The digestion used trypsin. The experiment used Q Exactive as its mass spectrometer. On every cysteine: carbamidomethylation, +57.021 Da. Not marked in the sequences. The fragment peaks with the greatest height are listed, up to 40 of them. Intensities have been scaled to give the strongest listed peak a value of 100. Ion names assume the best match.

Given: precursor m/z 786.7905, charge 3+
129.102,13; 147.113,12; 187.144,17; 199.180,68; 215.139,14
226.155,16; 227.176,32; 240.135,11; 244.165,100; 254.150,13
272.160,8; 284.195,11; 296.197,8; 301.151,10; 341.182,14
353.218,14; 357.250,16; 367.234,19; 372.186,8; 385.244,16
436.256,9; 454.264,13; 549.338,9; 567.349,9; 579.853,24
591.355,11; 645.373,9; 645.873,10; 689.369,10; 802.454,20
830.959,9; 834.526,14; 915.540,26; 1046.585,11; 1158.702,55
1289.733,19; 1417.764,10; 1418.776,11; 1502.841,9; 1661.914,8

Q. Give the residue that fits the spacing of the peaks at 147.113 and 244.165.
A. Measured gap 97.052 versus residue mass 97.053: a match to proline (P).

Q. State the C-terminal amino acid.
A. That is lysine (K).

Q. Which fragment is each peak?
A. {"y2": 244.165, "a2": 199.180, "y10": 1158.702, "b2": 227.176, "y10 2+": 579.853, "y11": 1289.733, "b4-H2O": 367.234, "int TI-CO": 187.144, "b4": 385.244, "y2-H2O": 226.155, "y3": 357.250, "y7": 834.526, "int TI": 215.139, "int LGT-H2O": 254.150, "y1-H2O": 129.102, "y1": 147.113, "b3": 284.195, "int SGGV": 301.151, "y11 2+ iso1": 645.873, "int PNIHNL": 689.369, "y14": 1502.841, "b6-H2O": 567.349, "y11 2+": 645.373, "y16 2+": 830.959, "int LGT": 272.160, "b17": 1661.914}

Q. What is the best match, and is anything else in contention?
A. LLGTVTIASGGVMPNIHNLLLPK
Assignment confidence: very high

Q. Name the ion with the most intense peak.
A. m/z 244.165 is assigned as y2, that is, the last 2 residues (PK), charge 1+.